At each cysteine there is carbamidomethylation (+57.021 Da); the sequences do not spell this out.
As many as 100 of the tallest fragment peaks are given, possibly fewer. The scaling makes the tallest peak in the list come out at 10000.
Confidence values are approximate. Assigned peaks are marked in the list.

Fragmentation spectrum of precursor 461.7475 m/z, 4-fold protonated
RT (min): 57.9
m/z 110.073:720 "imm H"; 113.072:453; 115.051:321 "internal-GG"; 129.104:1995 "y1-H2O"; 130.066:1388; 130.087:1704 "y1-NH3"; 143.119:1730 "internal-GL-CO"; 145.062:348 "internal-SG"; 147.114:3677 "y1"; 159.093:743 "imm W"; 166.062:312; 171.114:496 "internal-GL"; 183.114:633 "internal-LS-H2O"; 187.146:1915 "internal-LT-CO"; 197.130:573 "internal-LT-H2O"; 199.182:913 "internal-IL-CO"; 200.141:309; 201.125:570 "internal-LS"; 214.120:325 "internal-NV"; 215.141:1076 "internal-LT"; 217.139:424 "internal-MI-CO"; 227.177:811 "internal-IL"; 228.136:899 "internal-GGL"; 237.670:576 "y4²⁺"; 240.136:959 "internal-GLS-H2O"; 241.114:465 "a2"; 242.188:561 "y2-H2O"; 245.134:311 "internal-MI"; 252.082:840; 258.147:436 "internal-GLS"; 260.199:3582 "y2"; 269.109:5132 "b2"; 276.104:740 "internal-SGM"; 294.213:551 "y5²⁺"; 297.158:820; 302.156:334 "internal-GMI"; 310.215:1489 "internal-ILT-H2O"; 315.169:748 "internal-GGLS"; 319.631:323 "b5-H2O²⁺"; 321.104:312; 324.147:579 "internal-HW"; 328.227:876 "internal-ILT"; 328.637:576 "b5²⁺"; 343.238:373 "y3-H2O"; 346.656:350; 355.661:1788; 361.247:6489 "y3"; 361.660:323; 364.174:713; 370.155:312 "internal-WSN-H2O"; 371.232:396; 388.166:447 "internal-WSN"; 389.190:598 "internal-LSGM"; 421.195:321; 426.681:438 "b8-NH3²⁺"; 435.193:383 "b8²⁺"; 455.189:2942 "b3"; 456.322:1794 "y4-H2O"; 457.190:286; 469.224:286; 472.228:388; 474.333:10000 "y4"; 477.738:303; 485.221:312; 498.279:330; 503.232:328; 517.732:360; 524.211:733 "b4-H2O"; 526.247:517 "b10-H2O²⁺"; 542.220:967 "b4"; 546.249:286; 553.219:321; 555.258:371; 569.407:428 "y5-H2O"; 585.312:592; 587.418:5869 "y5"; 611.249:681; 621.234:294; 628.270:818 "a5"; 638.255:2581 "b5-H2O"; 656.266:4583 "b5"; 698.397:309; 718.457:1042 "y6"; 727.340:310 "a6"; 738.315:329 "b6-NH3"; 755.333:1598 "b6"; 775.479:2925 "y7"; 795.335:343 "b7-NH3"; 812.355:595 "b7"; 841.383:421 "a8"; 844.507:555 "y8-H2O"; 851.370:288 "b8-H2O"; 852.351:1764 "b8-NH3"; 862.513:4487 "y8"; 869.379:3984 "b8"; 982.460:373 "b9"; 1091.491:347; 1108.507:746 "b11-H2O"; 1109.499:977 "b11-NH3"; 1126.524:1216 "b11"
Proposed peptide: MHWSNVGGLSGMILTLK (confidence 0.99)
PTMs: none; Formula: C82H134N22O22S2; Calculated mass: 1842.9484 Da; Precursor error: +6.7 ppm; Protein: Zinc phosphodiesterase ELAC protein 2 (ELAC2, Q9BQ52); Residues: 113-129; Taxon: Homo sapiens; Neutral mass: 1842.961 Da; Order not shown by the fragments: M1-H2

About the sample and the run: The sample comes from Homo sapiens. Protease used: trypsin. The technique used to fragment the peptides was HCD.